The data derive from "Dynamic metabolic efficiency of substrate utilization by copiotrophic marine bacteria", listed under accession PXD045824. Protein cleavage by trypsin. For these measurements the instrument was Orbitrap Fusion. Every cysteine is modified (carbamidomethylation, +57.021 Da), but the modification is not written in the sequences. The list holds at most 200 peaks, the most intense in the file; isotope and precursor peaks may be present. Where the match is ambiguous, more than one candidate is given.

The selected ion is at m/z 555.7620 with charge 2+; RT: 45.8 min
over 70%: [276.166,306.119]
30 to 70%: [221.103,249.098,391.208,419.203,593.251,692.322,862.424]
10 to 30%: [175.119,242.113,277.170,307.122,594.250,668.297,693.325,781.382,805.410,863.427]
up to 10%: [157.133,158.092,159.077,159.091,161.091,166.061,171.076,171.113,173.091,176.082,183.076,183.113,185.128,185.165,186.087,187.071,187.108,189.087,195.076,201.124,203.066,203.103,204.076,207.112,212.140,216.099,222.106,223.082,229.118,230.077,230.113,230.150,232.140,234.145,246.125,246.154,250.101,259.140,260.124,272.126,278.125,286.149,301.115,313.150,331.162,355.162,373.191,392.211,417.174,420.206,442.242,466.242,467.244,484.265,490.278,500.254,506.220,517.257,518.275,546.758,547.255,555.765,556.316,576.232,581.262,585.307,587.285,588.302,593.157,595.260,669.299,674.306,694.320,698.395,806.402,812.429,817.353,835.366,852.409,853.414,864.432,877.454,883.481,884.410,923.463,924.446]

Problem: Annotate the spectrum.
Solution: 158.092 y1-17, 171.113 internal-GL, 175.119 y1, 187.108 internal-VS, 203.066 internal-SD, 221.103 a2, 222.106 a2 isotope, 249.098 b2, 250.101 b2 isotope, 259.140 y2-17, 276.166 y2, 277.170 y2 isotope, 278.125 a3, 306.119 b3, 307.122 b3 isotope, 391.208 a4, 392.211 a4 isotope, 419.203 b4, 420.206 b4 isotope, 490.278 a5, 506.220 y4, 518.275 b5, 546.758 prec-18^2+, 547.255 prec-18^2+ isotope, 555.765 prec^2+, 593.251 y5, 594.250 y5 isotope, 674.306 y6-18, 692.322 y6, 693.325 y6 isotope, 805.410 y7, 817.353 b8-18, 862.424 y8, 863.427 y8 isotope, 864.432 y8 2nd isotope

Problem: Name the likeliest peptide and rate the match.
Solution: [-17.0265]-QHGLVSDDTR - secure
Further peaks fit a co-eluting peptide: STAAISDYQR, charge 2, m/z 556.27; its peaks: 189.087 b2, 260.124 b3, 331.162 b4, 466.242 y3, 668.297 y5, 781.382 y6, 923.463 y8